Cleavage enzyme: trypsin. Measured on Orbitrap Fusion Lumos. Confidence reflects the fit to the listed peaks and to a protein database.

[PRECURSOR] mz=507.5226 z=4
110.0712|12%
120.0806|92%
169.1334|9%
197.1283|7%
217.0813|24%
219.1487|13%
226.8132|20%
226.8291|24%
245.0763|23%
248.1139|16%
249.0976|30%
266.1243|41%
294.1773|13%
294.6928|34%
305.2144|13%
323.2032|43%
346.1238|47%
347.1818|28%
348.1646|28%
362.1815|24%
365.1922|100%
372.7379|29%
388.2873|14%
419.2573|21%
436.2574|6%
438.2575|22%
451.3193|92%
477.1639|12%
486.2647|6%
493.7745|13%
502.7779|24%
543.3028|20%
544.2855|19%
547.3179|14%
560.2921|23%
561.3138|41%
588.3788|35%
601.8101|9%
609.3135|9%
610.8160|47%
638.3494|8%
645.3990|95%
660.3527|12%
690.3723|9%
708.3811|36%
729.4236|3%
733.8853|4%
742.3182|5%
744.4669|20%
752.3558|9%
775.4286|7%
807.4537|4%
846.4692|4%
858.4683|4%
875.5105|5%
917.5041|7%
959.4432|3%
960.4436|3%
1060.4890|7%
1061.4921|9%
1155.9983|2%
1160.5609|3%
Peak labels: b3+ 365.1922, y3+ 645.3990, imm. F 120.0806, y1+ 451.3193, internal TDE 346.1238, y8++ 610.8160, y3++ 323.2032, b5+ 561.3138, b2+ 266.1243, b6+ 708.3811, y2+ 588.3788, y2++ 294.6928, b2-NH3+ 249.0976, y4++ 372.7379, b3-H2O+ 347.1818, b3-NH3+ 348.1646, y6++ 502.7779, internal TD 217.0813, internal DE 245.0763, y7++ 560.2921, y5++ 438.2575, y4+ 744.4669, b5-H2O+ 543.3028, b5-NH3+ 544.2855, b2-H2O+ 248.1139, y6-H2O++ 493.7745, tag ion 305.2144, y9++ 660.3527, internal TDEM 477.1639, imm. H 110.0712, internal VP-CO 169.1334, b6-H2O+ 690.3723, y8-H2O++ 601.8101, internal VP 197.1283, y5+ 875.5105, b7+ 807.4537, y10++ 733.8853
Rank 1: QHVPVFVTDEMVGHK(+304.21) (prob. 0.99)
Molecular formula: C85[13C]7H144N22[15N]2O25S
Theoretical neutral mass: 2026.0631 Da
Precursor mass error: -0.9 ppm
Cleavages seen: 12 of 14
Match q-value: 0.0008
Measured neutral mass: 2026.061 Da
Order not fixed by the main ion series: Q1-H2, P4-V5